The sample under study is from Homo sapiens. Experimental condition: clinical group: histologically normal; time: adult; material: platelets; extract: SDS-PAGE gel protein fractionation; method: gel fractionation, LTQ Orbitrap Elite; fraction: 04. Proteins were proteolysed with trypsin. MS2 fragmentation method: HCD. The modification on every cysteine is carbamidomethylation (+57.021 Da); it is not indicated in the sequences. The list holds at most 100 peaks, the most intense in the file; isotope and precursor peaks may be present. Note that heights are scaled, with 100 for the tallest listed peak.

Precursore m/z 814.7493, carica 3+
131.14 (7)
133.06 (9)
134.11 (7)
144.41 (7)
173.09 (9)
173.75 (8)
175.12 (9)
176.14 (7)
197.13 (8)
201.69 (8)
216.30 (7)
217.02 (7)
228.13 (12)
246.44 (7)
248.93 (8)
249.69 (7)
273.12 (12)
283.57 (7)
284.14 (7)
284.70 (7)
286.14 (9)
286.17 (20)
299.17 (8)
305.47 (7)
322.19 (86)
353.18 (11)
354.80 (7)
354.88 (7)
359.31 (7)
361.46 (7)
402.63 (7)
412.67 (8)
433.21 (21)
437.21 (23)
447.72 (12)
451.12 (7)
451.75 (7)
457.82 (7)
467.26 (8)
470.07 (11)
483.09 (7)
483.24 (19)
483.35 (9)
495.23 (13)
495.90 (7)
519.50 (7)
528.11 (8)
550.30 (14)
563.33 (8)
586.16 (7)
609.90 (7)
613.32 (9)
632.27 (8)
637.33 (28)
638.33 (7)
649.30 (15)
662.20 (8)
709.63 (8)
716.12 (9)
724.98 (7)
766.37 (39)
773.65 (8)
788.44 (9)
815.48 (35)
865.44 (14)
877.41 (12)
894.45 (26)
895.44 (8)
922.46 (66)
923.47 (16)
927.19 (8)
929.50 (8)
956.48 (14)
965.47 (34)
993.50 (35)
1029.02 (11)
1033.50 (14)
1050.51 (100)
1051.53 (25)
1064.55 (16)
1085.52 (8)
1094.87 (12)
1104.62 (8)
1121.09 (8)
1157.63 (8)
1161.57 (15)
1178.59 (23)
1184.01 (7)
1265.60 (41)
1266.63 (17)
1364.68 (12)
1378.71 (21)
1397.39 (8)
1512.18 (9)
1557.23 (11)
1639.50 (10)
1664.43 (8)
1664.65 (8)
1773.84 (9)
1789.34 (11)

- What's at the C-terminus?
  Arginine (R).

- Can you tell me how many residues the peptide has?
  Number of residues: 23.

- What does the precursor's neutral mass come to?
  Mass (neutral) 2441.226 Da, computed as (m/z − 1.00728) × 3.

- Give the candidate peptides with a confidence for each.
  TAIM[+15.9949]SFINAVLSQGAGVESLDFR
How sure: firm, 99%

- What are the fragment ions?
  173.09 (b2); 175.12 (y1); 228.13 (int(IN)); 273.12 (int(SQG)); 286.14 (int(GVE)); 286.17 (b3); 299.17 (int(INA)); 322.19 (y2); 433.21 (b4); 437.21 (y3); 495.23 (int(IM[+15.9949]SF)); 550.30 (y4); 637.33 (y5); 638.33 (y5 13C); 649.30 (b6-H2O); 766.37 (y6); 865.44 (y7); 877.41 (b8-NH3); 894.45 (b8); 895.44 (b8 13C); 922.46 (y8); 965.47 (b9); 993.50 (y9); 1033.50 (y10-NH3); 1050.51 (y10); 1064.55 (b10); 1161.57 (y11-NH3); 1178.59 (y11); 1265.60 (y12); 1378.71 (y13)

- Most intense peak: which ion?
  m/z 1050.51: y10, the last 10 residues (GAGVESLDFR), charge 1+.

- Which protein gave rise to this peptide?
  Disheveled-associated activator of morphogenesis 1 (DAAM1, Q9Y4D1), residues 279 to 301.